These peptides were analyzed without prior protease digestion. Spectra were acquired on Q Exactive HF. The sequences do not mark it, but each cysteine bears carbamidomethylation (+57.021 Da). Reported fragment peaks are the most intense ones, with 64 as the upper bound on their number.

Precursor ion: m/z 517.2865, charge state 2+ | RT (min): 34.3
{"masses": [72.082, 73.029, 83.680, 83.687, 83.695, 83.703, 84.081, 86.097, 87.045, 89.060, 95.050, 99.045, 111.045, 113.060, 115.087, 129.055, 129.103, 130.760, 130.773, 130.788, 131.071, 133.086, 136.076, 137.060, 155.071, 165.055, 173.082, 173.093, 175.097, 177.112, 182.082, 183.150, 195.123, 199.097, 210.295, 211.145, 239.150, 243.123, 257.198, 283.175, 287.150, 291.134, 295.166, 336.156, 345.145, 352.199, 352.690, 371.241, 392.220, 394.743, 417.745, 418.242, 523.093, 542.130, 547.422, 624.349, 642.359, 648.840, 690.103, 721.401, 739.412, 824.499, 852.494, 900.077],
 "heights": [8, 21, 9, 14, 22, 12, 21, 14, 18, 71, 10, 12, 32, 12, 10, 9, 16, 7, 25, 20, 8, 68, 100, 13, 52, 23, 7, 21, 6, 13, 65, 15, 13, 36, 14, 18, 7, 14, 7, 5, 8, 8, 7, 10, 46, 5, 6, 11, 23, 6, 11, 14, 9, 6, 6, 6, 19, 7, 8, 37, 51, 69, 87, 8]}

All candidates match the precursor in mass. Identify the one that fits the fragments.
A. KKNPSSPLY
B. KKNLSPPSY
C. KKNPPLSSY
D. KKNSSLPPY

Selected: A, KKNPSSPLY. Ion types: b and y; matched: 8 for A, 4 for B, 5 for C and 4 for D.

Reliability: near certain, 99%
Marked peaks:
84.081  immonium K-NH3
86.097  immonium L/I
136.076  immonium Y
182.082  y_1
257.198  b_2
295.166  y_2
371.241  b_3
392.220  y_3
417.745  b_8-H2O++
418.242  b_8-NH3++
624.349  b_6-H2O
642.359  b_6
721.401  b_7-H2O
739.412  b_7
824.499  a_8
852.494  b_8